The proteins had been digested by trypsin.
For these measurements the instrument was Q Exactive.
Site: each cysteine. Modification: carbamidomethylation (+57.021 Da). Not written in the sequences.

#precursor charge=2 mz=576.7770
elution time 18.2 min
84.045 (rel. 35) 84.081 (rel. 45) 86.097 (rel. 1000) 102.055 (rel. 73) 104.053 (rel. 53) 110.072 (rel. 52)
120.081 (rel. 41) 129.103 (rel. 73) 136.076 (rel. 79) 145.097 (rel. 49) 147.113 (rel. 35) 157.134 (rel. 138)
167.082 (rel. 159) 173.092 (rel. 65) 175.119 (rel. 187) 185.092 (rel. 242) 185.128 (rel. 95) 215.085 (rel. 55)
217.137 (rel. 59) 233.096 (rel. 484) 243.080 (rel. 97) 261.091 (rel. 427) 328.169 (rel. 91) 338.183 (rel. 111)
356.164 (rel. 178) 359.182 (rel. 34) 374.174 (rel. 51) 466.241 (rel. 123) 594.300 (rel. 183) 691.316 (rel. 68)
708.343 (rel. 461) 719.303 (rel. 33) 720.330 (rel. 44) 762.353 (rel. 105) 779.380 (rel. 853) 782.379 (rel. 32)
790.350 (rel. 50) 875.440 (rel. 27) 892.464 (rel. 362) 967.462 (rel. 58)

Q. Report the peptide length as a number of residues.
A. A total of 9 residues.

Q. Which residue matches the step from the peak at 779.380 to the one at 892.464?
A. Observed 113.084, residue mass 113.084, matched to leucine or isoleucine (L/I).

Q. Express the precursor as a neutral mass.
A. Using (m/z − 1.00728) × 2, the mass is 1151.539 Da.

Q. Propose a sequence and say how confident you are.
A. EMIANQQYR
Estimated confidence: near certain

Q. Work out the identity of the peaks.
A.
| m/z | ion |
|---|---|
| 86.097 | imm L/I |
| 779.380 | y6 |
| 233.096 | a2 |
| 708.343 | y5 |
| 261.091 | b2 |
| 892.464 | y7 |
| 175.119 | y1 |
| 594.300 | y4 |
| 356.164 | b3-H2O |
| 157.134 | internal-IA-CO |
| 466.241 | y3 |
| 338.183 | y2 |
| 762.353 | y6-NH3 |
| 243.080 | b2-H2O |
| 185.128 | internal-IA |
| 136.076 | imm Y |
| 102.055 | a1 |
| 691.316 | y5-NH3 |
| 104.053 | imm M |
| 374.174 | b3 |
| 84.045 | imm E-H2O |
| 875.440 | y7-NH3 |

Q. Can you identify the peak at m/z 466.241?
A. Ion: y3. m/z: 466.241. Corresponds to the last 3 residues (QYR), charge 1+.

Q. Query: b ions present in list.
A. b2 and b3.

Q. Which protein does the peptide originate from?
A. FCD domain-containing protein (GPY51_14245, A0A6L9JQG7), residues 20 to 28.